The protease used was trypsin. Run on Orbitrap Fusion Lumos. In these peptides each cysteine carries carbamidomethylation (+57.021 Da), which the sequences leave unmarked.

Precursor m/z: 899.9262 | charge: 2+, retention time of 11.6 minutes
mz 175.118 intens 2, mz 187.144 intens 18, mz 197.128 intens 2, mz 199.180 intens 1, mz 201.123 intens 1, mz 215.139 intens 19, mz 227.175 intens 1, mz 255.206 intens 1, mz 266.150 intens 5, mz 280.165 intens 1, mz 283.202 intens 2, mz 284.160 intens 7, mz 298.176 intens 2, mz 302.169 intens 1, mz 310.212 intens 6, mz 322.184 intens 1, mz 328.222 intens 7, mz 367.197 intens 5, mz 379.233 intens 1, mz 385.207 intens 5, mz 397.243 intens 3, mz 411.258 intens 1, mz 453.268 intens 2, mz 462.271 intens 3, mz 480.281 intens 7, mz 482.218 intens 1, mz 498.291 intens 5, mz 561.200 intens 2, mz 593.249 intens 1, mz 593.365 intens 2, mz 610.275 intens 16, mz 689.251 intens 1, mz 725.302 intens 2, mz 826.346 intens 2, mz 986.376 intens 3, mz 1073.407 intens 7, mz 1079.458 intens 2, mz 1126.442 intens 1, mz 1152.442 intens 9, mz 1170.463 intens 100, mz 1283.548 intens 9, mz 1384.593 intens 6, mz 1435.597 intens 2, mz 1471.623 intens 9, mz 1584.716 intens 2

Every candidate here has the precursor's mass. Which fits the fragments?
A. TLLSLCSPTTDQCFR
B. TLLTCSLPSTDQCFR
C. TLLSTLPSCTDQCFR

C, i.e. TLLSTLPSCTDQCFR.

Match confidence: almost certain
What each peak is: 175.118 [y1], 322.184 [y2], 482.218 [y3], 610.275 [y4], 725.302 [y5], 826.346 [y6], 986.376 [y7], 1073.407 [y8], 1170.463 [y9], 1283.548 [y10], 1384.593 [y11], 1471.623 [y12], 1584.716 [y13], 215.139 [b2], 328.222 [b3], 593.249 [y4-NH3], 197.128 [b2-H2O], 310.212 [b3-H2O], 397.243 [b4-H2O], 498.291 [b5-H2O], 187.144 [a2], 199.180 [internal LL-CO], 201.123 [internal LS], 227.175 [internal LL], 280.165 [internal LPS-H2O], 284.160 [internal LST-H2O], 298.176 [internal LPS], 302.169 [internal LST], 561.200 [internal PSCTD], 689.251 [internal PSCTDQ]